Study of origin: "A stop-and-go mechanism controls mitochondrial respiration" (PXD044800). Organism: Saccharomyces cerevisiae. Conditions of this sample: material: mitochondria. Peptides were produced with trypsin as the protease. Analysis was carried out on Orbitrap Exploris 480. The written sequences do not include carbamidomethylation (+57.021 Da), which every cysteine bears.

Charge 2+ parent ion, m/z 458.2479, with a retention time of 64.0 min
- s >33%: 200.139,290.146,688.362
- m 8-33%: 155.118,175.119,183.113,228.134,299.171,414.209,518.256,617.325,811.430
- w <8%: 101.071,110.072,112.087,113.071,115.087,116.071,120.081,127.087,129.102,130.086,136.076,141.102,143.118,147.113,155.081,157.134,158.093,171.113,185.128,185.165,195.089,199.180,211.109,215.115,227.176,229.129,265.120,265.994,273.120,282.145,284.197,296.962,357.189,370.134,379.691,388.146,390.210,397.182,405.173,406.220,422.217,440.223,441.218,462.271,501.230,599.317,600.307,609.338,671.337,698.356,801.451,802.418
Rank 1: LNAVLDDR [0.75]
Measured neutral mass: 914.481 Da
Interpreted peaks: 112.087 [Imm-R-NH3], 143.118 [AV-CO internal], 158.093 [y1-NH3], 171.113 [AV internal], 175.119 [y1], 200.139 [a2], 211.109 [b2-NH3], 228.134 [b2], 273.120 [y2-NH3], 282.145 [b3-NH3], 284.197 [AVL internal], 290.146 [y2], 299.171 [b3], 388.146 [y3-NH3], 405.173 [y3], 501.230 [y4-NH3], 518.256 [y4], 599.317 [y5-H2O], 617.325 [y5], 671.337 [y6-NH3], 688.362 [y6]